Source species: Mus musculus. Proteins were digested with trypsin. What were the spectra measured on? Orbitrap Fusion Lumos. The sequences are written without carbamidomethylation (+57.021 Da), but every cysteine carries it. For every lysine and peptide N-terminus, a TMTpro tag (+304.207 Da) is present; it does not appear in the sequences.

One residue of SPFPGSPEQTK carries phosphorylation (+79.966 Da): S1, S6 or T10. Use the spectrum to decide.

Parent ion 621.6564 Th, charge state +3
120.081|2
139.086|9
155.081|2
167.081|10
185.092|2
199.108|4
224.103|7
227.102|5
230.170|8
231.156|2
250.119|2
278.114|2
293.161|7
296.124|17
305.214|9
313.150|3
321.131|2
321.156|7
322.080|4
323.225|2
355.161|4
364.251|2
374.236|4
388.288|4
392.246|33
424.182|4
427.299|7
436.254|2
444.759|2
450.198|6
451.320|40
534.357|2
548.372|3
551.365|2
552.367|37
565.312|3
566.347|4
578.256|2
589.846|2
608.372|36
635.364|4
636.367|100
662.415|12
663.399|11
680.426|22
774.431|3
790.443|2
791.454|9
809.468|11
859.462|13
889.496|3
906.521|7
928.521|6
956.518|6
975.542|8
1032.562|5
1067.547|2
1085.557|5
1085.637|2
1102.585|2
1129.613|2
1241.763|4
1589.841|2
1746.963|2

The site that agrees with y2 at 552.367, y3 at 680.426 and y4 at 809.468 is S6 and not T10. For b1 at 392.246, b3 at 636.367 and b5 at 790.443, S6 gives a match and placement on S1 gives none. It is on S6, making the peptide SPFPGS[Phospho]PEQTK.

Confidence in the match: very strong, 99%
Peaks accounted for:
* 451.320 = y1 +K
* 552.367 = y2 +T
* 680.426 = y3 +Q
* 809.468 = y4 +E
* 906.521 = y5 +P
* 392.246 = b1 +S
* 636.367 = b3 +PF
* 790.443 = b5 +PG
* 534.357 = y2-18
* 662.415 = y3-18
* 663.399 = y3-17
* 791.454 = y4-18
* 889.496 = y5-17
* 444.759 = y5-18(2+)
* 975.542 = y6-98
* 1032.562 = y7-98
* 1129.613 = y8-98
* 565.312 = y8-98(2+)
* 859.462 = b6-98
* 956.518 = b7-98
* 1085.557 = b8-98
* 364.251 = a1
* 608.372 = a3
* 155.081 = int. PG
* 199.108 = int. PE-28
* 227.102 = int. PE
* 322.080 = int. PGS[Phospho]
* 355.161 = int. PEQ
* 120.081 = imm F
* 305.214 = intact tag